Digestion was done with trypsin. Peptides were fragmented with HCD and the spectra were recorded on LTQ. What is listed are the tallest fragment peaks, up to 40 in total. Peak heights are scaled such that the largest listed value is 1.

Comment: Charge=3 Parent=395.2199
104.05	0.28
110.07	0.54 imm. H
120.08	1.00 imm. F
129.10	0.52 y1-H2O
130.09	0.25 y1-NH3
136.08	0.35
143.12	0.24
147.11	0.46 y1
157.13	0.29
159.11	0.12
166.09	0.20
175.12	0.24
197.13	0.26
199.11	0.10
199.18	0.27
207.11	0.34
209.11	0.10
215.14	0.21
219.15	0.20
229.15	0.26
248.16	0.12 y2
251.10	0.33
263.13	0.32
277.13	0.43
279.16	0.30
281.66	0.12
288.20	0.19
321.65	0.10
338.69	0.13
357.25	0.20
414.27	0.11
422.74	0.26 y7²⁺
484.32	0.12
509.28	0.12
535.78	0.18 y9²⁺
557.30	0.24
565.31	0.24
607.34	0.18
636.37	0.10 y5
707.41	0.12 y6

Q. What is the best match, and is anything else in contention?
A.
* LPEHAFLQTK - near certain, 99%

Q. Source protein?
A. Clathrin heavy chain 1 (CHC1, Q0WNJ6), residues 588 to 597 (other genes whose proteins hold it: 3).

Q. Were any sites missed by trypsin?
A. No missed cleavages.